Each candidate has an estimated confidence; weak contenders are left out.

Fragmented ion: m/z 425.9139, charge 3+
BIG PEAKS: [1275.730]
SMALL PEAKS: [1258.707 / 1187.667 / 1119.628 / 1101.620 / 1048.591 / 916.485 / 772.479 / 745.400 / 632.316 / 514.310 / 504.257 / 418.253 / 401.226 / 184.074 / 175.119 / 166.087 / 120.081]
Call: ARFEQLISRR - 0.99
Monoisotopic mass: 1274.7208 Da
Precursor mass error: -0.7 ppm
Share of listed intensity explained: 92%
Bond coverage: 6 of 9
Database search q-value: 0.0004
Organism: Homo sapiens
Fragment assignments: 175.12 [y1] | 418.25 [y3] | 772.48 [y6] | 1048.59 [y8] | 504.26 [b4] | 632.32 [b5] | 745.40 [b6] | 1101.62 [b9] | 401.23 [y3-NH3] | 514.31 [y4-NH3] | 1187.67 [y9-NH3] | 1275.73 [precursor] | 120.08 [immonium F]

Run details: In terms of species, the sample is from Homo sapiens. Recorded for this sample: material: xenograft tumor from NSG mouse; clinical group: acute myeloid leukemia; extract: MHC class I peptides. There was no protease digestion in this experiment. Acquired on Q Exactive HF.